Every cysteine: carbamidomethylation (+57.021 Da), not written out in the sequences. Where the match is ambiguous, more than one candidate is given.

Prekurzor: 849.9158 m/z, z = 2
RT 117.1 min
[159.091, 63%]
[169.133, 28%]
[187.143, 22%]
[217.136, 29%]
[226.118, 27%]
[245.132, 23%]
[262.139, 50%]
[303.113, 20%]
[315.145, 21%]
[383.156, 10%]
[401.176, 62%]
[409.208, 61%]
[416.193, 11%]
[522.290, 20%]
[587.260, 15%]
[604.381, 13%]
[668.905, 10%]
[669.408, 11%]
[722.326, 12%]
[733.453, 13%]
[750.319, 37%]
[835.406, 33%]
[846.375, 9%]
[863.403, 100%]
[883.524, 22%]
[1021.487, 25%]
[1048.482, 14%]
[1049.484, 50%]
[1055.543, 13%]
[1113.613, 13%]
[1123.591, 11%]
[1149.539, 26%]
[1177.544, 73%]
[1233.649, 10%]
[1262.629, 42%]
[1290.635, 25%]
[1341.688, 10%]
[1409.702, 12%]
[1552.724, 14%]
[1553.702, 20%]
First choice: REDWYLWQIFDK - 99%
Theoretical neutral mass: 1697.8202 Da
Precursor mass error: -1.8 ppm
Share of listed intensity explained: 66%
Bonds covered: 9 of 11
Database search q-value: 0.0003
Measured neutral mass: 1697.817 Da
Order not fixed by the main ion series: R1-D3
Peak annotations: y2 (262.139); y3 (409.208); y4 (522.290); b3 (401.176); b4 (587.260); b5 (750.319); b6 (863.403); b7 (1049.484); b8 (1177.544); b9 (1290.635); b11 (1552.724); b6-NH3 (846.375); a5 (722.326); a6 (835.406); a7 (1021.487); a9 (1262.629); internal WQ (315.145); W immonium (159.091)

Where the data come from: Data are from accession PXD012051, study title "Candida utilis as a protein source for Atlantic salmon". The origin of the sample is Salmo salar. The sample: material: blood plasma. The peptides come from proteins digested with trypsin. Measured on Q Exactive.